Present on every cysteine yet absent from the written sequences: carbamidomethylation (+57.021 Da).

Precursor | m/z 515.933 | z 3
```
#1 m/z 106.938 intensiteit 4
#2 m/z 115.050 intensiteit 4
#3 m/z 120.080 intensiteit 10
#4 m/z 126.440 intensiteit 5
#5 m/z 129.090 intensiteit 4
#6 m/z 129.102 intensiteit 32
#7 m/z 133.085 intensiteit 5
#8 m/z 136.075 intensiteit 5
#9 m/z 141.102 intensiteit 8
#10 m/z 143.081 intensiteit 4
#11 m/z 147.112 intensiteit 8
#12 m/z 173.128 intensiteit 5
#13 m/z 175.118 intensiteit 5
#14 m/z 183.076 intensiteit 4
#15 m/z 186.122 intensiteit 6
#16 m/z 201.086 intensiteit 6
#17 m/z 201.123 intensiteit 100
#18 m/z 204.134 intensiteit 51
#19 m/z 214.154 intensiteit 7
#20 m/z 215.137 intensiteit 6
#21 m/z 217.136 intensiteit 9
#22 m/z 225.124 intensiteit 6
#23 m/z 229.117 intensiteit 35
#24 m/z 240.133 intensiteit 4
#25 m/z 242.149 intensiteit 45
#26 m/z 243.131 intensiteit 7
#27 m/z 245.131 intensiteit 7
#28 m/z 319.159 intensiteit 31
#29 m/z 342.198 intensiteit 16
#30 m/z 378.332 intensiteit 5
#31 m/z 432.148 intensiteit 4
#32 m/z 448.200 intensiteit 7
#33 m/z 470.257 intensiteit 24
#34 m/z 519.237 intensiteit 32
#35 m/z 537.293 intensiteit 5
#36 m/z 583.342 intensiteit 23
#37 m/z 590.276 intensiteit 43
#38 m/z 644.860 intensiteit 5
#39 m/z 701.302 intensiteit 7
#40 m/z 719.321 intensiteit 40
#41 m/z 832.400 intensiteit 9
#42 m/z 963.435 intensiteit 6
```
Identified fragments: {"y1 +K": 147.112, "y2 +G": 204.134, "y3 +N(+0.98)": 319.159, "y4 +E": 448.200, "y5 +A": 519.237, "y6 +A": 590.276, "y7 +E": 719.321, "y8 +I": 832.400, "y9 +M": 963.435, "b2 +DL": 229.117, "b3 +L": 342.198, "b4 +Q": 470.257, "b5 +L": 583.342, "y1-H2O": 129.102, "y2-H2O": 186.122, "y7-H2O": 701.302, "a2": 201.123, "int(AA)": 143.081, "int(EA-H2O)": 183.076, "int(EA)": 201.086, "int(LQ-CO)": 214.154, "int(IE-CO)": 215.137, "int(LM-CO)": 217.136, "int(IE-H2O)": 225.124, "int(LQ)": 242.149, "int(IE)": 243.131, "int(LM)": 245.131}
Peptide call: DLLQLMIEAAEN(+0.98)GK
Confidence: 99%
Calculated mass: 1544.7756 Da
Matched intensity: 88%
Cleavages seen: 12 of 13
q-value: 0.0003
Measured neutral mass: 1544.777 Da
Order taken from the database: D1-L2

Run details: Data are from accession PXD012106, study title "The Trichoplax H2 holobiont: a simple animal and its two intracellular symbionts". The biological material was derived from Trichoplax sp. H2. Sample conditions: material: whole animals. Protease: trypsin. MS2 spectra: HCD, acquired on Q Exactive.